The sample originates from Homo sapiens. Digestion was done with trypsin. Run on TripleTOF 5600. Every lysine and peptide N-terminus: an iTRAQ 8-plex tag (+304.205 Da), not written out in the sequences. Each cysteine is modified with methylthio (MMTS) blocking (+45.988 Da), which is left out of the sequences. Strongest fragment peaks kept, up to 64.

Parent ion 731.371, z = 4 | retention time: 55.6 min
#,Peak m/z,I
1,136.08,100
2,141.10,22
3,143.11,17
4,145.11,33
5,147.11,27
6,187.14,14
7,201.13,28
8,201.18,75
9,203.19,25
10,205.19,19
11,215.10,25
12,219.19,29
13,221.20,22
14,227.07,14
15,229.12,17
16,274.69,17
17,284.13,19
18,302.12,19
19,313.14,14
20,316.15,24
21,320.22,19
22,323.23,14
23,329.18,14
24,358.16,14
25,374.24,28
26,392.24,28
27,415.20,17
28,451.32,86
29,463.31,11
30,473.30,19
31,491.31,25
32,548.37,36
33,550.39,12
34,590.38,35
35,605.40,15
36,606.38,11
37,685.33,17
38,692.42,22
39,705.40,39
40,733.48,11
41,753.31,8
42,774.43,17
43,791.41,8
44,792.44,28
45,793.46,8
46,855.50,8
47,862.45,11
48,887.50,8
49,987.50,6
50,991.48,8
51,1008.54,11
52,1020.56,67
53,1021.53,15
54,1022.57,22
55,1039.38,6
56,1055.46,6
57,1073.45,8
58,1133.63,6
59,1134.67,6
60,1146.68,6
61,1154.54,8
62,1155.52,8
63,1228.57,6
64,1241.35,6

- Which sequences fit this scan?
  SVVDSLDIESMTIEDEYSGPK, firm, 99%

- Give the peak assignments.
  136.08: imm Y | 451.32: y1 | 1020.56: b7 | 705.40: b4 | 548.37: y2 | 590.38: b3 | 201.13: SL internal | 792.44: b5 | 491.31: b2 | 692.42: y4 | 473.30: b2-H2O | 274.69: y2²⁺ | 774.43: b5-H2O | 605.40: y3 | 358.16: DIE internal | 463.31: a2 | 855.50: y5 | 887.50: b6-H2O | 1133.63: b8

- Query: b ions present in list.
  b2, b3, b4, b5, b7 and b8.